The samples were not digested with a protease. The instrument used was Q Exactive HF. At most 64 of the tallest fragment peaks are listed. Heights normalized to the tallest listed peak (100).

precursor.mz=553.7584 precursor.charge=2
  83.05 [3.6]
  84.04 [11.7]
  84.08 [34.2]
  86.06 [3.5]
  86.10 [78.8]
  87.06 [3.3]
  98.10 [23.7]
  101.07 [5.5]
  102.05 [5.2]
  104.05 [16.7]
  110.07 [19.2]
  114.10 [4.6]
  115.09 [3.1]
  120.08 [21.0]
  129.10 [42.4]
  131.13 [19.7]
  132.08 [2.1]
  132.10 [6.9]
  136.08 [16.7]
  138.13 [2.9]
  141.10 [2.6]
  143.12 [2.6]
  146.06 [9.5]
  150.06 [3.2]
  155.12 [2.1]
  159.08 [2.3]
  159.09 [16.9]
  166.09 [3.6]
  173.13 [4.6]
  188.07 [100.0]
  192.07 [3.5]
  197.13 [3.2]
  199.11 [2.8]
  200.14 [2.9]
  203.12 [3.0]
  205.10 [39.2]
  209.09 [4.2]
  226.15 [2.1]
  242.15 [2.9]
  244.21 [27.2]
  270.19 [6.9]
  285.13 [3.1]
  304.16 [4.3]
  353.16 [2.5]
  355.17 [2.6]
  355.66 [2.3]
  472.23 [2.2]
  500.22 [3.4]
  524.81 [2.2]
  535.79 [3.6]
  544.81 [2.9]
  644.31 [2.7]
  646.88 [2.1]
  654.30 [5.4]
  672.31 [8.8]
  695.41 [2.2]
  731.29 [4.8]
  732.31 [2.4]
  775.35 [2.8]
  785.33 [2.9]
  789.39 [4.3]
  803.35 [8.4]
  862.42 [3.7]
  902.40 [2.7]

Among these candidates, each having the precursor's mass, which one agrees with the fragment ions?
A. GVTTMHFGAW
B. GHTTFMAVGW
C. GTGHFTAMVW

Best fit: C

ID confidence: very strong
Peak identities: immonium M = 104.05, immonium H = 110.07, immonium F = 120.08, b2 = 159.08, immonium W = 159.09, y1 = 205.10, y2 = 304.16, b4 = 353.16, a5 = 472.23, b5 = 500.22, a7 = 644.31, b7-H2O = 654.30, b7 = 672.31, a8 = 775.35, b8-H2O = 785.33, b8 = 803.35